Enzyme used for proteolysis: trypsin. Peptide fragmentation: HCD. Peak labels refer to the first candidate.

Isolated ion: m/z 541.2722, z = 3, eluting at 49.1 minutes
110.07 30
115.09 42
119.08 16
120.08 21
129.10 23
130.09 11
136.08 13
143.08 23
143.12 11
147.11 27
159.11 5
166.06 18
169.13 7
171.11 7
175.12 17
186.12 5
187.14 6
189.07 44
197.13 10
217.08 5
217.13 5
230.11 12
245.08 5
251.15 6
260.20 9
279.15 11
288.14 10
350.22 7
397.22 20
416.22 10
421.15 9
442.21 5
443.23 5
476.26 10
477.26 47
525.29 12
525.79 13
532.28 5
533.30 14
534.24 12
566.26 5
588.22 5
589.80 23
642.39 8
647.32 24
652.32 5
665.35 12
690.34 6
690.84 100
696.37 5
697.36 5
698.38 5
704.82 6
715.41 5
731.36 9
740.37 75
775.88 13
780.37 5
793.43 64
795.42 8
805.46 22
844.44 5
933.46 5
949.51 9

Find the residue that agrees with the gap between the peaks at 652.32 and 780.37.
Gap: 128.05 | Match: glutamine (Q) | Residue mass: 128.06

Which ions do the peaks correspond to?
y1 +R at 175.12 | y4 +WYQ at 652.32 | y5 +Q at 780.37 | y7 2+ +LR at 525.29 | y8 2+ +E at 589.80 | y9 2+ +D at 647.32 | y10 2+ +S at 690.84 | y11 2+ +V at 740.37 | y12 2+ +A at 775.88 | b2 +AA at 143.08 | y11-H2O 2+ at 731.36 | a2 at 115.09 | Imm-Y at 136.08 | y7 2+ isotope at 525.79

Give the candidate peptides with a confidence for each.
AAVSDELRQWYQR [almost certain, 99%]

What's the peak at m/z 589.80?
The ion at m/z 589.80 is y8 2+, corresponding to the last 8 residues (ELRQWYQR), charge 2+.

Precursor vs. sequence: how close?
The deviation from the calculated m/z of 541.2742 is -3.7 ppm.